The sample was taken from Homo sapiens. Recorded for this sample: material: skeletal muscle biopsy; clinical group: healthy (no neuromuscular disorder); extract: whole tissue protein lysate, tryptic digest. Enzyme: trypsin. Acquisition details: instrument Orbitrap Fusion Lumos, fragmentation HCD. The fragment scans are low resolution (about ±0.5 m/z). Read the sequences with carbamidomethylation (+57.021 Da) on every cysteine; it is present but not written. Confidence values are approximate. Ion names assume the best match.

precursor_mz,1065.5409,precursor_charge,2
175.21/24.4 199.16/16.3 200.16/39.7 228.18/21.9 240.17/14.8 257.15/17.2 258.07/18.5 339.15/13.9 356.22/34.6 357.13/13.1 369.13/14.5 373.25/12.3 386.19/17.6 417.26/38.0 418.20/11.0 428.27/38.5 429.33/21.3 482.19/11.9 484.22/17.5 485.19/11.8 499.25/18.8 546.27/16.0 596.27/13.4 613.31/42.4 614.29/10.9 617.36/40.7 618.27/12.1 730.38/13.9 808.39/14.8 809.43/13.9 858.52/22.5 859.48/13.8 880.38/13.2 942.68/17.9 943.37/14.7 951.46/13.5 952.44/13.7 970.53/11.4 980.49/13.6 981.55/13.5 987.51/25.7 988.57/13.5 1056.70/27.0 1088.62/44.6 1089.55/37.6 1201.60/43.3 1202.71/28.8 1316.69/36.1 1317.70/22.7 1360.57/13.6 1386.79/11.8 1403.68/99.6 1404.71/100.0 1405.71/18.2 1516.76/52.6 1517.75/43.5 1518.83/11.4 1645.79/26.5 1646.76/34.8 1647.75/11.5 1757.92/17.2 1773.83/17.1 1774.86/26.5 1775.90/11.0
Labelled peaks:
  175.21 y1
  200.16 a2
  228.18 b2
  339.15 b3-NH3
  356.22 b3
  417.26 y4
  418.20 y4 isotope
  484.22 b4
  546.27 y5
  596.27 b5-NH3
  613.31 b5
  614.29 b5 isotope
  617.36 y6
  618.27 y6 isotope
  730.38 y7
  858.52 y8
  859.48 y8 isotope
  942.68 y17-H2O++
  951.46 y17++
  970.53 y9-NH3
  987.51 y9
  988.57 y9 isotope
  1088.62 y10
  1089.55 y10 isotope
  1201.60 y11
  1202.71 y11 isotope
  1316.69 y12
  1317.70 y12 isotope
  1386.79 y13-NH3
  1403.68 y13
  1404.71 y13 isotope
  1516.76 y14
  1517.75 y14 isotope
  1645.79 y15
  1773.83 y16
Shortlist: {"NLQQEISDLTEQIAEGGKR picked at isotope +1": "tentative, 60%", "NLQQ[Deamidated]EISDLTEQIAEGGKR": "speculative, 15%", "NLQQEISDLTEQ[Deamidated]IAEGGKR": "speculative, 10%"}
Observed mass: 2129.067 Da (M+1 peak)